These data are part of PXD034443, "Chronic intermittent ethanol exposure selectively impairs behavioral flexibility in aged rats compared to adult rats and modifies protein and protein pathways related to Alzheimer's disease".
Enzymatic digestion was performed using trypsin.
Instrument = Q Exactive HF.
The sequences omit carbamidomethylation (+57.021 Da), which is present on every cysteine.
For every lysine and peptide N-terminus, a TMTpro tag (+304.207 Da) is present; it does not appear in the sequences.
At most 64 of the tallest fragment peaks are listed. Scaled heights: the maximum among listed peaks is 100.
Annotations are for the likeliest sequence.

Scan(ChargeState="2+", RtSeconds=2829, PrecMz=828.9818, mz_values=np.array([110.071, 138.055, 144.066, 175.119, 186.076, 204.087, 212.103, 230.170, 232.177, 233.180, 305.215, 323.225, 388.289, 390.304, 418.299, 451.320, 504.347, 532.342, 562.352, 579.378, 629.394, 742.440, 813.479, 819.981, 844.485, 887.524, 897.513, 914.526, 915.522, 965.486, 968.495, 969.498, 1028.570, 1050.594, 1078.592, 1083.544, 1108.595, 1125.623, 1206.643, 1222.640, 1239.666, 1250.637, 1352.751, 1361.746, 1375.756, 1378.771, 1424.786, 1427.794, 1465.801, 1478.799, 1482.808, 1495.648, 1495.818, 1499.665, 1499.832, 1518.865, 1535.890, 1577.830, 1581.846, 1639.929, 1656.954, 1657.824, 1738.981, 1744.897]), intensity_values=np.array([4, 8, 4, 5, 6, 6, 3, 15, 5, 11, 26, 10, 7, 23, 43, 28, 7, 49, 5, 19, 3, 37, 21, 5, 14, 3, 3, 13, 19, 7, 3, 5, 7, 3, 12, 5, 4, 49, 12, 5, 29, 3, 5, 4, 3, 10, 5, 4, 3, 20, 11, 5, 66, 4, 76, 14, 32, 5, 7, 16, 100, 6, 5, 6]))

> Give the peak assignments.
451.320 → y1
579.378 → y2
742.440 → y3
813.479 → y4
914.526 → y5
1028.570 → y6
1125.623 → y7
1239.666 → y8
418.299 → b1
532.342 → b2
629.394 → b3
844.485 → b5
915.522 → b6
1078.592 → b7
1206.643 → b8
562.352 → y2-NH3
1108.595 → y7-NH3
1222.640 → y8-NH3
897.513 → b6-H2O
390.304 → a1
504.347 → a2
887.524 → a6
1050.594 → a7
819.981 → precursor-H2O^2+
1656.954 → precursor
212.103 → NP internal
305.215 → tag ion

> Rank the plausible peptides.
- INPNTAYQK: 0.99

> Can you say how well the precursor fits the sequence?
The error is -0.1 ppm, given a calculated m/z of 828.9819.

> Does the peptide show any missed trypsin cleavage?
Zero missed sites.